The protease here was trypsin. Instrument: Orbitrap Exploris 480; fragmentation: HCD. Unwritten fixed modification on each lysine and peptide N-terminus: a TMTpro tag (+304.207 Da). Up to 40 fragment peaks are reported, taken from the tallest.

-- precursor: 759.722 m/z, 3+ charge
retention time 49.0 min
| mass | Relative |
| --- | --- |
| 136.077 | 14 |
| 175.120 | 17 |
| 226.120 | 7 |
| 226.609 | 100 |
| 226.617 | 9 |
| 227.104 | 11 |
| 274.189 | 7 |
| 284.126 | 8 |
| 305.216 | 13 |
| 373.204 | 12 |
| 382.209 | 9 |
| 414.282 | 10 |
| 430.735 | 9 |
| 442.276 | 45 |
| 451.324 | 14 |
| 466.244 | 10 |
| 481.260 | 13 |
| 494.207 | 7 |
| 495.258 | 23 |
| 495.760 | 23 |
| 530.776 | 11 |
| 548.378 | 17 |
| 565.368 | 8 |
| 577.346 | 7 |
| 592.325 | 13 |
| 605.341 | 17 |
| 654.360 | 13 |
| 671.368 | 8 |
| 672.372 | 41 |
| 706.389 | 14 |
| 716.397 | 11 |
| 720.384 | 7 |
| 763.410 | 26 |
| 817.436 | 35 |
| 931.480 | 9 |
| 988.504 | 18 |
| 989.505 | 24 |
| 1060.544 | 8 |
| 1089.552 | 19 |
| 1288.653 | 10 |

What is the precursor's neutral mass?
Neutral mass: 2276.144 Da; formula: (m/z − 1.00728) × 3.

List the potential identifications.
HYTGPEAQTGNPQNGFVR (99%)

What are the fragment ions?
136.08 -> immonium Y | 175.12 -> y1 | 226.12 -> internal PQ | 227.10 -> internal PE | 274.19 -> y2 | 284.13 -> internal GPE | 305.22 -> whole tag | 373.20 -> b4-H2O^2+ | 382.21 -> b4^2+ | 414.28 -> a1 | 430.74 -> b5^2+ | 442.28 -> b1 | 466.24 -> y8^2+ | 495.26 -> b6^2+ | 495.76 -> b6^2+ M+1 | 530.78 -> b7^2+ | 577.35 -> a2 | 592.33 -> y5 | 605.34 -> b2 | 706.39 -> b3 | 720.38 -> y6 | 763.41 -> b4 | 817.44 -> y7 | 931.48 -> y8 | 988.50 -> y9 | 989.51 -> b6 | 1060.54 -> b7 | 1089.55 -> y10 | 1288.65 -> y12